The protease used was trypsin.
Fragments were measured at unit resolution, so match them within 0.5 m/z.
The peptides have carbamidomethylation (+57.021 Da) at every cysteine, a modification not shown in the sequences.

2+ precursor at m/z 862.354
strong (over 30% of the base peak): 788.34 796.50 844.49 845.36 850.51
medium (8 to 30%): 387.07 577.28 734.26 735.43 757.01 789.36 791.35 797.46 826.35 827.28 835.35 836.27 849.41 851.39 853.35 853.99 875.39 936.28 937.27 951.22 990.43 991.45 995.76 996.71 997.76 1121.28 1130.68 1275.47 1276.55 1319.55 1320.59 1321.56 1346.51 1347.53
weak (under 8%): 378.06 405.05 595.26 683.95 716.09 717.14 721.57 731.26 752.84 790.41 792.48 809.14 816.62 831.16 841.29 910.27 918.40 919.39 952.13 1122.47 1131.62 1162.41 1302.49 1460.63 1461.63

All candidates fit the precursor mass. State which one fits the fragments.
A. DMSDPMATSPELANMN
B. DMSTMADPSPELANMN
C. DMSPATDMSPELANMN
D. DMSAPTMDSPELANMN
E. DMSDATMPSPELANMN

DMSAPTMDSPELANMN, listed as D. The b and y ion matches total 9 for A, 9 for B, 10 for C, 14 for D and 9 for E.

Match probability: 99%
Fragment assignments:
378.06 → y(3)
387.07 → b(4)-H2O
405.05 → b(4)
734.26 → b(7)
788.34 → y(7)
789.36 → y(7) isotope
831.16 → b(8)-H2O
849.41 → b(8)
853.35 → prec-H2O++
875.39 → y(8)
918.40 → b(9)-H2O
919.39 → b(9)-H2O isotope
936.28 → b(9)
937.27 → b(9) isotope
990.43 → y(9)
991.45 → y(9) isotope
1162.41 → b(11)
1275.47 → b(12)
1276.55 → b(12) isotope
1302.49 → y(12)-NH3
1319.55 → y(12)
1320.59 → y(12) isotope
1346.51 → b(13)
1347.53 → b(13) isotope